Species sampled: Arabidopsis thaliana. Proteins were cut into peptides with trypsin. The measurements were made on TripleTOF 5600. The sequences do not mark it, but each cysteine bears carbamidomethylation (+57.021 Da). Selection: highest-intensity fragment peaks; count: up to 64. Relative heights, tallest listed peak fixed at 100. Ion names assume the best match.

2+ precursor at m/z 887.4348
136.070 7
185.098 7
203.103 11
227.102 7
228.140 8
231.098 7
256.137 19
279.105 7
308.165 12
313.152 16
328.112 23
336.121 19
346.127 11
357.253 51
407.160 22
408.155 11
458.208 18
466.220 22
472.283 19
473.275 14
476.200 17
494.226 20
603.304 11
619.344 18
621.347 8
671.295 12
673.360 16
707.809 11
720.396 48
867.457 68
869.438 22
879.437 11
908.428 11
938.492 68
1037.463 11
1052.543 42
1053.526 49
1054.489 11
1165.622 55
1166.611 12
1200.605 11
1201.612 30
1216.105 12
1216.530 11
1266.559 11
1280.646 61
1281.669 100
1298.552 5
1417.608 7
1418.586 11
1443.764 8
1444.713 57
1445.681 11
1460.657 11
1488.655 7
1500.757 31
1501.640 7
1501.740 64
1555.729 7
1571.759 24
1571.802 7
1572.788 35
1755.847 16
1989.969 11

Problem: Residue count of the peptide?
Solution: 16 amino acid residues.

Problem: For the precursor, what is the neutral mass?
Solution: From (m/z − 1.00728) × 2 we get 1772.855 Da.

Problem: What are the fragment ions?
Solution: 867.46 [y7], 938.49 [y8], 1280.65 [y11], 1165.62 [y10], 357.25 [y3], 720.40 [y6], 1052.54 [y9], 1500.76 [y13], 1571.76 [y14], 407.16 [internal-AGYD], 494.23 [b5], 336.12 [internal-GYD], 472.28 [y4], 619.34 [y5], 313.15 [b4-H2O], 203.10 [b2], 1037.46 [b10-NH3], 1054.49 [b10], 1417.61 [b13]

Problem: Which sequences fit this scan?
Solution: {"TTAGYDLNAFTFDPIK": "confident, 99%"}

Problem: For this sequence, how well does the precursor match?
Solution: Error -4.0 ppm vs. calculated m/z 887.4383.

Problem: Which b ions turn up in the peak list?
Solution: b2, b5, b10 and b13.

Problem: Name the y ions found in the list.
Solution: y3, y4, y5, y6, y7, y8, y9, y10, y11, y13 and y14.

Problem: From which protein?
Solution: Thiamine thiazole synthase, chloroplastic (THI1, Q38814), residues 47 to 62.